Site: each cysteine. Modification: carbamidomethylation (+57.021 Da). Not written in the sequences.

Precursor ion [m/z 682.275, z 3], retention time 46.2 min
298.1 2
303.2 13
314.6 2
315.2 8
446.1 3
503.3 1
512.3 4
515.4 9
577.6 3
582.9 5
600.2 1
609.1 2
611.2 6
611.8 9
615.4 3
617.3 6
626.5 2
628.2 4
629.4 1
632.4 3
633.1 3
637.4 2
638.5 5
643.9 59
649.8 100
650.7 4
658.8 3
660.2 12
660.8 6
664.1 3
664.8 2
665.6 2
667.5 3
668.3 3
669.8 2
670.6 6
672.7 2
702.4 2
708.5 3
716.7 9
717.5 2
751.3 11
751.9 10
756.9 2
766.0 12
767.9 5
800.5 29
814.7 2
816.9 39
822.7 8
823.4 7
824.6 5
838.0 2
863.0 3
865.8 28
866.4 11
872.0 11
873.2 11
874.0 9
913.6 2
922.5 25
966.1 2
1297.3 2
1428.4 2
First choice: NSLMS(ph)LS(ph)EEHLEPDQR 0.99
Chemical formula: C77H127N23O36P2S | Explained intensity: 72% | Bonds covered: 6 of 15 | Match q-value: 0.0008 | Protein: A-kinase anchor protein 13 (Akap13, E9Q394) | Protein's organism: Mus musculus | Neutral mass: 2043.803 Da | Order not shown by the fragments: N1-S2, S5-L6, S7-E12, P13-D14, Q15-R16
Ions assigned:
- y2, 303.2
- b3, 315.2
- b4, 446.1
- y4, 515.4
- y14^3+, 615.4
- y5 or y15^3+, 643.9
- parent-98^3+, 649.8
- y10^2+, 660.2
- y11^2+ or b12-98^2+, 716.7
- y12-98^2+, 751.3
- b12-18^2+, 756.9
- b12^2+, 766.0
- y12^2+, 800.5
- y13-98^2+, 816.9
- b14-98^2+, 822.7
- b14-18^2+, 863.0
- y13^2+, 865.8
- b14^2+, 872.0
- y14-98^2+, 873.2
- y14-18^2+, 913.6
- y14^2+, 922.5

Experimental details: Species: Mus musculus. The sample: run type: fraction series; material: testis; extract: phosphopeptides, SCX-IMAC enrichment; fraction: 4. Proteolysis was carried out with trypsin. MS/MS on LTQ Orbitrap, fragmentation by CID. Low-resolution MS/MS; allow 0.5 m/z on fragment masses.